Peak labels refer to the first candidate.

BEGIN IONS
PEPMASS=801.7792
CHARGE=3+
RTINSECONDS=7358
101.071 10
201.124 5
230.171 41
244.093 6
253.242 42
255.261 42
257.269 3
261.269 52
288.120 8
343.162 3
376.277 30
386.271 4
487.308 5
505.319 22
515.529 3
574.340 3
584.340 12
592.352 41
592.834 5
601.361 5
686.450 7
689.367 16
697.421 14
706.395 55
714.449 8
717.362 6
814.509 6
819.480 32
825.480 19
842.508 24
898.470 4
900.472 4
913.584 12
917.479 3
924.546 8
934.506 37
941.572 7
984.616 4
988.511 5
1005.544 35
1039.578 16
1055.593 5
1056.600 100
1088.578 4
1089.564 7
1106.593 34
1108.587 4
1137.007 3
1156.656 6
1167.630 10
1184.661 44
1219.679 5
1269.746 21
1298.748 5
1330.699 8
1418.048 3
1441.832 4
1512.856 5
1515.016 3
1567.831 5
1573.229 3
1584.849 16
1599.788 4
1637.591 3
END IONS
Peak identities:
| m/z | ion |
|---|---|
| 376.277 | y1 +K[+229.1629] |
| 505.319 | y2 +E |
| 592.352 | y3 +S |
| 706.395 | y4 +N |
| 819.480 | y5 +L |
| 934.506 | y6 +D |
| 1005.544 | y7 +A |
| 1106.593 | y8 +T |
| 1219.679 | y9 +L |
| 386.271 | b1 +[+229.1629]-R |
| 601.361 | b3 +SQ |
| 714.449 | b4 +L |
| 842.508 | b5 +Q |
| 941.572 | b6 +V |
| 1056.600 | b7 +D |
| 1184.661 | b8 +Q |
| 592.834 | b8++ |
| 1584.849 | b12 |
| 487.308 | y2-H2O |
| 574.340 | y3-H2O |
| 689.367 | y4-NH3 |
| 917.479 | y6-NH3 |
| 988.511 | y7-NH3 |
| 1088.578 | y8-H2O |
| 1089.564 | y8-NH3 |
| 1330.699 | y10-NH3 |
| 584.340 | b3-NH3 |
| 697.421 | b4-NH3 |
| 825.480 | b5-NH3 |
| 924.546 | b6-NH3 |
| 1039.578 | b7-NH3 |
| 1167.630 | b8-NH3 |
| 1567.831 | b12-NH3 |
| 686.450 | a4 |
| 814.509 | a5 |
| 913.584 | a6 |
| 244.093 | internal DQ |
| 288.120 | internal TAD |
| 343.162 | internal QVD |
| 101.071 | imm Q |
| 230.171 | whole tag |
Possible identities:
  [+229.1629]-RSQLQVDQLTADLNSEK[+229.1629]	secure
Mods: a TMT 6/10/11-plex tag on the N-terminus and a TMT 6/10/11-plex tag on K17 | Molecular formula: C96[13C]8H177N27[15N]2O35 | Calculated monoisotopic mass: 2402.3171 Da | Share of listed intensity explained: 76% | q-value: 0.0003 | Protein match: Myosin heavy chain (MGAL_10B062845, A0A8B6EPW8) | Taxon: Mytilus galloprovincialis | Neutral mass: 2402.316 Da | Stretches of unproven order: S2-Q3

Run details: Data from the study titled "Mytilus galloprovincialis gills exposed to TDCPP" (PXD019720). Taxon: Mytilus galloprovincialis. Proteins were cut into peptides with trypsin. Run on LTQ Orbitrap Elite.